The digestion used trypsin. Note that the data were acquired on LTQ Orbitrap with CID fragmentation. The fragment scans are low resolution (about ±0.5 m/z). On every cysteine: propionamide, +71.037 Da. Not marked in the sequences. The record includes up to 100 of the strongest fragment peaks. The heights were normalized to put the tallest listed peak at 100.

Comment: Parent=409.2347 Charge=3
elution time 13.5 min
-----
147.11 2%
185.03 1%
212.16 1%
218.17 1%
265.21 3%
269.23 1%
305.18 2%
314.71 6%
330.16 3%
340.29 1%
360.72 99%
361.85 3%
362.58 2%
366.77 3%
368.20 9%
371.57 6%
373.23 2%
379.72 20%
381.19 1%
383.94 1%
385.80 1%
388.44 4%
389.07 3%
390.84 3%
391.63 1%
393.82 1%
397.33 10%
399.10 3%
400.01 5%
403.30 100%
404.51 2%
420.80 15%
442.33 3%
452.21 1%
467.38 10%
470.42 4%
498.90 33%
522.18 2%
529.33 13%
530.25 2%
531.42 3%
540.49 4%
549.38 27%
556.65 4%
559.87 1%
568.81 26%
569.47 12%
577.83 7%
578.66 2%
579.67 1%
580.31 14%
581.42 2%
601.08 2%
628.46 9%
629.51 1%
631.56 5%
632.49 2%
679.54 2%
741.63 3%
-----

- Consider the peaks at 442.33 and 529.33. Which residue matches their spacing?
  The gap equals 87.00 and corresponds to serine (S), which has a residue mass of 87.03.

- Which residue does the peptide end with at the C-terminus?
  Lysine, i.e. K.

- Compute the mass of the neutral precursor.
  Applying (m/z − 1.00728) × 3 yields 1224.682 Da.

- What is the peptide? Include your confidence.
  AGTGVVIVSHSAK
Chance of being right: 99%
Alternative assignments: nothing close

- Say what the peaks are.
  m/z 442.33: y4
m/z 529.33: y5
m/z 265.21: y5(2+)
m/z 628.46: y6
m/z 314.71: y6(2+)
m/z 420.80: y8(2+)
m/z 470.42: y9(2+)
m/z 498.90: y10(2+)
m/z 549.38: y11(2+)
m/z 577.83: y12(2+)
m/z 568.81: y12-H2O(2+)
m/z 379.72: y12-H2O(3+)
m/z 368.20: b5-H2O
m/z 467.38: b6-H2O
m/z 580.31: b7-H2O
m/z 360.72: y11-H2O(3+) or b12(3+)
m/z 403.30: prec-H2O(3+)
m/z 530.25: y5 13C
m/z 581.42: b7-H2O 13C
m/z 629.51: y6 13C

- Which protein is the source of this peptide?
  phosphoenolpyruvate--glycerone phosphotransferase (CPZ25_014545, A0A4P9CCB3), residues 2 to 14.

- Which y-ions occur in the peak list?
  y4, y5, y6, y8, y9, y10, y11 and y12.